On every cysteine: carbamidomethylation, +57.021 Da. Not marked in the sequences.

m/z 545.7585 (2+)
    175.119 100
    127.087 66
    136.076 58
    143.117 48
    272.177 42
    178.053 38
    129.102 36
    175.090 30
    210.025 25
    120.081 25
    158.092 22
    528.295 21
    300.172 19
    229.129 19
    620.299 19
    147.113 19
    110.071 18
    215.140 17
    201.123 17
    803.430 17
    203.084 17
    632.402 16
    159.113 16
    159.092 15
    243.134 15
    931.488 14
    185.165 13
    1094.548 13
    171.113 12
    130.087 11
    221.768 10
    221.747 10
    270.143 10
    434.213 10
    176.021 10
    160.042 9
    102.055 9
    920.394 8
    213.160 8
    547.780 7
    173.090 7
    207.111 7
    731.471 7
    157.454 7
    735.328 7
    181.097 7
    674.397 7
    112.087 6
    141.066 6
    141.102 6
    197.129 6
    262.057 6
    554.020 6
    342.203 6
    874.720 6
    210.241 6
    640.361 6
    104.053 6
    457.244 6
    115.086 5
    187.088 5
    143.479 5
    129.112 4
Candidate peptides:
- GLNADWMQR - confident, 98%
Modified residues: none
Calculated mass: 1089.5026 Da
Precursor mass error: -0.1 ppm
Intensity explained: 25%
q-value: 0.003
Neutral mass: 1089.502 Da
Peak assignments:
- immonium M, 104.053
- immonium R-NH3, 112.087
- immonium R, 129.112
- a2, 143.117
- y1-NH3, 158.092
- immonium W, 159.092
- b2, 171.113
- y1, 175.119
- y3, 434.213
- y4, 620.299
- y5, 735.328
- y7, 920.394

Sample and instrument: Digestion of the proteins employed trypsin. Instrument: Orbitrap Fusion. The software merged each recognised isotope cluster into one peak at charge 1.